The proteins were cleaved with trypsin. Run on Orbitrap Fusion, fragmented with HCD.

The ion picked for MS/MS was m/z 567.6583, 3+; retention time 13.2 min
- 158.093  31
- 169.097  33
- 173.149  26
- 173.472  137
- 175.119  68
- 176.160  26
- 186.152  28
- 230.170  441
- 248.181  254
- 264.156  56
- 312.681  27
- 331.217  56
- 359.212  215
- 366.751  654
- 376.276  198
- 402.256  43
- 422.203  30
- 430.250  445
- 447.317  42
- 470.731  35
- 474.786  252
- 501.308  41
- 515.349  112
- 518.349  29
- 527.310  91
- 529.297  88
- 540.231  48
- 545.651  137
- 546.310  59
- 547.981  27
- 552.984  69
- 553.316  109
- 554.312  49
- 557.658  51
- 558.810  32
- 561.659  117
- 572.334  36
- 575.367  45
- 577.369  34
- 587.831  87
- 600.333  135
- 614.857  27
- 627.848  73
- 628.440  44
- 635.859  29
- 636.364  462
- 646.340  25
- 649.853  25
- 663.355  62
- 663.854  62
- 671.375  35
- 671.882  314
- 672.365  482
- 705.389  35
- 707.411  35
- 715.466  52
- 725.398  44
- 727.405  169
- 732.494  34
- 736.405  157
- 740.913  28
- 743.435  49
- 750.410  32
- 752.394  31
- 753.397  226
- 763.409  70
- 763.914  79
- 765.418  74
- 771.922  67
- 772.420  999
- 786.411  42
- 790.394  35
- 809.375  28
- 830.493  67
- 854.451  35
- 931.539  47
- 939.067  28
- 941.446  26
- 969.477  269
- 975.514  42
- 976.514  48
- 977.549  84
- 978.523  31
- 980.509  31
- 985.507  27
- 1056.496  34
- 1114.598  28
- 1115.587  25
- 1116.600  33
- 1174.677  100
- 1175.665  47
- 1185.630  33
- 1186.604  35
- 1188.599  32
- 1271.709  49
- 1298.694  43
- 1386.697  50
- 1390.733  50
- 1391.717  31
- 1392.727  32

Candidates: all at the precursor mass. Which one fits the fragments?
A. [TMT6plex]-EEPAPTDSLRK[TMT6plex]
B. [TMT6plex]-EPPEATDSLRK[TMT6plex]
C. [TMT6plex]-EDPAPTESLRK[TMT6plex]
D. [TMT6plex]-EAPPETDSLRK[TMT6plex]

[TMT6plex]-EAPPETDSLRK[TMT6plex], listed as D. For the b and y ions, the match counts are 11 for A, 12 for B, 8 for C and 17 for D.

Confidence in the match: firm, 99%
Assigned peaks: y1 = 376.276, y4 = 732.494, y4 2+ = 366.751, y6 2+ = 474.786, y8 = 1174.677, y8 2+ = 587.831, y9 = 1271.709, y9 2+ = 636.364, y10 2+ = 671.882, b1 = 359.212, b2 = 430.250, b3 = 527.310, b5 = 753.397, b6 = 854.451, b7 = 969.477, b8 = 1056.496, b10 2+ = 663.355, y2-NH3 = 515.349, y3-NH3 = 628.440, y4-NH3 = 715.466, y5-NH3 = 830.493, y6-NH3 = 931.539, y9-NH3 2+ = 627.848, a1 = 331.217, a2 = 402.256, prec-H2O 3+ = 561.659, internal AP = 169.097, internal PPETD = 540.231, intact tag = 230.170, b10 2+ M+1 = 663.854